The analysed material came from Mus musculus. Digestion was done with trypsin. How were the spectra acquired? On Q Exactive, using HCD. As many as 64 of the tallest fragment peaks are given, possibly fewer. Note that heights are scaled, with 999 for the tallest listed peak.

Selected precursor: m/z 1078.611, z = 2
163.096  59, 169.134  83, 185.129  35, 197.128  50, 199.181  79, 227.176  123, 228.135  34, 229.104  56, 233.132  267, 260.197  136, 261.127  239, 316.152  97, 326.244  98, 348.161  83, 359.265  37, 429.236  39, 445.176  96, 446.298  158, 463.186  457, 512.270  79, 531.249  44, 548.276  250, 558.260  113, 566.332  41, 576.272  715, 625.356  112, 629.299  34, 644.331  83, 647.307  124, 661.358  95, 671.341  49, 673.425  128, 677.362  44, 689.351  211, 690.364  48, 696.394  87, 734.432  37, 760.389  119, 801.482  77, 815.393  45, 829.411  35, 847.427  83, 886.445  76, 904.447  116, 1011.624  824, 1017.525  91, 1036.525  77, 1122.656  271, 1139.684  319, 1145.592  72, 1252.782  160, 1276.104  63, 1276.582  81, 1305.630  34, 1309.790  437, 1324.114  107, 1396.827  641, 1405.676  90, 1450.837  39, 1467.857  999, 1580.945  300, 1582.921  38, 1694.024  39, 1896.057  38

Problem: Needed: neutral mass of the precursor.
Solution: The m/z less the proton mass (1.00728), all multiplied by 2, is 2155.207 Da.

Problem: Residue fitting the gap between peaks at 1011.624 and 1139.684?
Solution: Measured gap 128.060 versus residue mass 128.059: a match to glutamine (Q).

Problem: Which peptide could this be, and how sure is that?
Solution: M(+15.99)ISDLIASGIQPLQNLSVLK
P(correct): 90%

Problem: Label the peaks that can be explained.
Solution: 185.129 int IA, 197.128 b2-CH4SO+, 199.181 int LI-CO, 227.176 int LI, 228.135 int NL, 233.132 a2+, 260.197 y2+, 261.127 b2+, 316.152 int ISD, 348.161 b3+, 359.265 y3+, 429.236 int ISDL, 445.176 b4-H2O+, 446.298 y4+, 463.186 b4+, 512.270 b5-CH4SO+, 548.276 a5+, 558.260 b5-H2O+, 566.332 int PLQNL, 576.272 b5+, 625.356 b6-CH4SO+, 661.358 a6+, 671.341 b6-H2O+, 673.425 y6+, 689.351 b6+, 696.394 b7-CH4SO+, 734.432 y14++, 760.389 b7+, 801.482 y7+, 829.411 b8-H2O+, 847.427 b8+, 886.445 b9-H2O+, 904.447 b9+, 1011.624 y9+, 1017.525 b10+, 1122.656 y10-NH3+, 1139.684 y10+, 1145.592 b11+, 1252.782 y11+, 1309.790 y12+, 1396.827 y13+, 1450.837 y14-NH3+, 1467.857 y14+, 1580.945 y15+, 1694.024 y16+

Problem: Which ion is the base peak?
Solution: The peak at m/z 1467.857 is the ion y14+, which here means the last 14 residues (ASGIQPLQNLSVLK), charge 1+.